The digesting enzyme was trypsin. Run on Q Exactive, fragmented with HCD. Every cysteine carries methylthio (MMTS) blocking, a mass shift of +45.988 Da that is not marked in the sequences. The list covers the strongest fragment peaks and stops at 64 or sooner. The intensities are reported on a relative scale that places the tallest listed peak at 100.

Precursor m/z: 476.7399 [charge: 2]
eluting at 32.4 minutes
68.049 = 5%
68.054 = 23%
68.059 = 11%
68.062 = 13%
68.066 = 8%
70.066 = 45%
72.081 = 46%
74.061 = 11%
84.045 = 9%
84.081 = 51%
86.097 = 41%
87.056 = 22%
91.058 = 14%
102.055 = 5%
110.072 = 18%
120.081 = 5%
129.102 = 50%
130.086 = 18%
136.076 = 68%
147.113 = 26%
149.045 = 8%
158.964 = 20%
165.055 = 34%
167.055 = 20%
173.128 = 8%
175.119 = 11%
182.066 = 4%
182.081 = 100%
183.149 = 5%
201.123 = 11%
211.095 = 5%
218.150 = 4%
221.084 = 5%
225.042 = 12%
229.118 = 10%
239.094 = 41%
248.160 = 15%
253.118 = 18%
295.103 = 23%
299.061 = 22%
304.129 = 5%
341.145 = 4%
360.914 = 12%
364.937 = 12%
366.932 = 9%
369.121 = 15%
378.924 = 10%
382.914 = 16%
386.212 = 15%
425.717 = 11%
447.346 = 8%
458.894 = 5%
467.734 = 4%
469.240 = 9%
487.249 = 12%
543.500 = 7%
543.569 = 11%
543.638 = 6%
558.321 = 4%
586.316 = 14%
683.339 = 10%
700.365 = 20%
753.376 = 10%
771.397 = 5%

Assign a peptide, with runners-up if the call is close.
KVDGSVNAY
Assignment confidence: 0.98

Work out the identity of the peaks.
mz,ion
72.081,immonium V
84.081,immonium K-NH3
87.056,immonium N
136.076,immonium Y
182.081,y1
253.118,y2
467.734,precursor-H2O++
469.240,b5-H2O
487.249,b5
558.321,a6
586.316,b6
683.339,b7-NH3
700.365,b7
771.397,b8